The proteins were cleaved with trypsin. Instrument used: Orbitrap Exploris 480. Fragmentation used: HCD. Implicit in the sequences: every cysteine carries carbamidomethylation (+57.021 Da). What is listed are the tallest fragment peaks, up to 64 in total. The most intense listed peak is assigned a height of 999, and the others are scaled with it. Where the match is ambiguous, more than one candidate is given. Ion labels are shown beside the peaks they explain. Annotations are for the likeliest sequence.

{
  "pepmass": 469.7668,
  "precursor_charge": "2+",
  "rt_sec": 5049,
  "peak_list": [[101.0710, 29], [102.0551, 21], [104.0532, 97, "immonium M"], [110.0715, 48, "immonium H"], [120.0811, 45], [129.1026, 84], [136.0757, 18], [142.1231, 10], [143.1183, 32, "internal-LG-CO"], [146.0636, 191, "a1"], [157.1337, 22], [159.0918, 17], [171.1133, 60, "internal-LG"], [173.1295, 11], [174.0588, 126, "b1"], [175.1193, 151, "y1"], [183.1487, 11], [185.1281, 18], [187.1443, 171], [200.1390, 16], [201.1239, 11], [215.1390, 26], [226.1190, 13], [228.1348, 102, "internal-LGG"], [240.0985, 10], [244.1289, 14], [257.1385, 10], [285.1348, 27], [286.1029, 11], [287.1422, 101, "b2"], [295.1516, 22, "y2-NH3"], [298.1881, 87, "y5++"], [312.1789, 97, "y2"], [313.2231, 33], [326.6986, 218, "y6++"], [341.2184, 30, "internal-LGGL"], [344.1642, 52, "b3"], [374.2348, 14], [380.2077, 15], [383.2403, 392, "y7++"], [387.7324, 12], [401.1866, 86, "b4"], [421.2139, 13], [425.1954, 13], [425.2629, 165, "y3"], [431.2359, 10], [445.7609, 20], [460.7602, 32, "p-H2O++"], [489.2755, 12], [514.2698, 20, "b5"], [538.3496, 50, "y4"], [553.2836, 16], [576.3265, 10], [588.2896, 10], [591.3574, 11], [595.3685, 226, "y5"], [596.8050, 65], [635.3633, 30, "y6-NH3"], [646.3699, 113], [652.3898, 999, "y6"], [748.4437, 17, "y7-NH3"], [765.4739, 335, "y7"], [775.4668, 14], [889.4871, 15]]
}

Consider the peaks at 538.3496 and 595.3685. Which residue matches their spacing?
With a residue mass of 57.0215, glycine (G) matches the gap of 57.0189.

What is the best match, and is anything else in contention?
[Acetyl]-MLGGLLHR
Estimated confidence: confident
Not ruled out: none found

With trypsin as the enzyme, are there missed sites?
The peptide contains none.

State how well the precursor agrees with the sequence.
Error in ppm: +2.4 (calculated m/z 469.7657).

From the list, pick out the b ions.
b1, b2, b3, b4 and b5.